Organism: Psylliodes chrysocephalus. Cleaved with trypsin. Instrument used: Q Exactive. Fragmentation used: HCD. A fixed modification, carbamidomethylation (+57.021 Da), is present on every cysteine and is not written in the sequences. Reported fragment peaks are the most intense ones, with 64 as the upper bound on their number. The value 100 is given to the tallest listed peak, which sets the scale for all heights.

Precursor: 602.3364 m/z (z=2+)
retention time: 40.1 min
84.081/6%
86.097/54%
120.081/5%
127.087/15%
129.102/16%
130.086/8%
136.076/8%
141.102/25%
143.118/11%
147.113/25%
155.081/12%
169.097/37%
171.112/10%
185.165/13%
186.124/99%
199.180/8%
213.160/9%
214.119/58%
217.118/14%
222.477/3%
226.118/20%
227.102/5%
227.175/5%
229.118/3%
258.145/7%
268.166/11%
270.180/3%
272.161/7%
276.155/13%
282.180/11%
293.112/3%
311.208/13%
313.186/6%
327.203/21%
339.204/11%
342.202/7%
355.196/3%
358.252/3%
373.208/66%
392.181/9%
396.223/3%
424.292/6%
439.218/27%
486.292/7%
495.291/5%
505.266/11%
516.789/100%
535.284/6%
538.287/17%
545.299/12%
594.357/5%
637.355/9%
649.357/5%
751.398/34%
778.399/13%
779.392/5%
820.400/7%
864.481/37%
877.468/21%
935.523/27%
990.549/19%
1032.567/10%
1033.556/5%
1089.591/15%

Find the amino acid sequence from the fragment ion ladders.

Precursor at m/z 602.3364 and 2+, hence neutral mass 1202.658 Da.

Beginning at water plus a proton (19.018), read the y ions from the C-terminus:
y1 147.113: +128.095 = K
y2 276.155: +129.042 = E
y3 373.208: +97.053 = P
y4 486.292: +113.084 = L/I
y5 649.357: +163.065 = Y
y6 778.399: +129.042 = E
y7 877.468: +99.069 = V
y8 990.549: +113.081 = L/I
From the final y ion to the whole peptide (MH+): 213.12 = perhaps G + R, or N + V (order unknown)

b series, read from the N-terminus, starting from a proton (1.007):
b2 214.119: +213.112 = perhaps G + R, or N + V (order unknown)
b3 327.203: +113.084 = L/I

Reading, N- to C-terminus: <gap 213.112>LVEYLPEK (unresolved stretches are given as masses). L stands for leucine or isoleucine, which have the same mass.

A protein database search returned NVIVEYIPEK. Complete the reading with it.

- NV: calculated 213.111, observed 213.112
The peptide's calculated mass is 1202.655 Da.

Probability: 0.99
Labelled peaks: 84.081 immonium K-NH3 | 86.097 immonium L/I | 129.102 y1-H2O | 130.086 y1-NH3 | 136.076 immonium Y | 147.113 y1 | 185.165 internal VI-CO | 186.124 a2 | 213.160 internal VI | 214.119 b2 | 227.102 internal PE | 229.118 internal VE | 258.145 y2-H2O | 276.155 y2 | 293.112 internal EY | 327.203 b3 | 342.202 internal IVE | 355.196 y3-H2O | 373.208 y3 | 392.181 internal VEY | 486.292 y4 | 505.266 internal IVEY | 538.287 b5-NH3 | 649.357 y5 | 778.399 y6 | 877.468 y7 | 990.549 y8